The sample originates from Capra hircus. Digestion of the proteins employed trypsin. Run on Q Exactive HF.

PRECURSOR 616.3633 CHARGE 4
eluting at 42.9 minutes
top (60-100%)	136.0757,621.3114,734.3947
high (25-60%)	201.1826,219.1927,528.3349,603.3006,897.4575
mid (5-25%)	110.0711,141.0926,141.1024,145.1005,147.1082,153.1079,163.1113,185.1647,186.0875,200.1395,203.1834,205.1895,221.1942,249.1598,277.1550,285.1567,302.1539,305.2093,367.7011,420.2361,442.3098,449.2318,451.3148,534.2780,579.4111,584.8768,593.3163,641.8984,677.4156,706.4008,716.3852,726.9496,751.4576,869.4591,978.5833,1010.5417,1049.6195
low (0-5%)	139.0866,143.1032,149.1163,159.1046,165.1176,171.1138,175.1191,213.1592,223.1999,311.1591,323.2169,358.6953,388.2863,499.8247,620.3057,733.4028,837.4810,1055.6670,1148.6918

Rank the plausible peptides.
[+304.2054]-DNSIYIVANIGDK[+304.2054]K[+304.2054] - confident

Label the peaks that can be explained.
136.0757 [Imm-Y], 171.1138 [VA internal], 185.1647 [IV-CO internal], 186.0875 [AN internal], 213.1592 [IV internal], 249.1598 [IY-CO internal], 277.1550 [IY internal], 285.1567 [VAN internal], 305.2093 [intact tag], 420.2361 [b1], 442.3098 [y2^2], 451.3148 [y1], 499.8247 [y3^2], 528.3349 [y4^2], 534.2780 [b2], 584.8768 [y5^2], 593.3163 [a3], 603.3006 [b3-H2O], 621.3114 [b3], 641.8984 [y6^2], 677.4156 [y7^2], 706.4008 [a4], 716.3852 [b4-H2O], 726.9496 [y8^2], 734.3947 [b4], 869.4591 [a5], 897.4575 [b5], 1010.5417 [b6], 1055.6670 [y4]

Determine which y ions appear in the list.
y1, y2, y3, y4, y5, y6, y7 and y8.